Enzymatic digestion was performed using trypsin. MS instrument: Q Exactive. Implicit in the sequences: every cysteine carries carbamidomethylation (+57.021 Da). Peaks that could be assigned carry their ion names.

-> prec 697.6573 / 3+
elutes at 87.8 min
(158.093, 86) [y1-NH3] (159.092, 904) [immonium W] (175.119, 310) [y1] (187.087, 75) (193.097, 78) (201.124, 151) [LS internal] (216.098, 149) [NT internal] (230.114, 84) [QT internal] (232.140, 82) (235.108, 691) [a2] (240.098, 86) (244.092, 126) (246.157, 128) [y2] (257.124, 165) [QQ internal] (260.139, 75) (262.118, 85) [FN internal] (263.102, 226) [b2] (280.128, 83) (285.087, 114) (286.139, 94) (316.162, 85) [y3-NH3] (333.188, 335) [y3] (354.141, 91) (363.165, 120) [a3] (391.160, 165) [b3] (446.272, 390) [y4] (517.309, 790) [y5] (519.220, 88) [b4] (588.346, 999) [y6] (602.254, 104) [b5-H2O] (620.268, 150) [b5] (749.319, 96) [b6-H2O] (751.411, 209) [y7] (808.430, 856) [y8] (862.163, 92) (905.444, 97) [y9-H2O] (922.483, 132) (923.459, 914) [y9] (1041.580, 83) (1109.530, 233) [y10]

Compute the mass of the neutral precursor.
2089.950 Da, which is the difference m/z − 1.00728 multiplied by 3.

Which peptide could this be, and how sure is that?
DFQQTFNTWDGYAALSAR
Confidence in the match: confident, 99%
Close rivals: nothing close

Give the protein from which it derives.
Lipoprotein (MXAN_0962, Q1DDQ0), residues 529 to 546.

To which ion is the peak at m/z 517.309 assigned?
m/z 517.309: y5, the last 5 residues (ALSAR), charge 1+.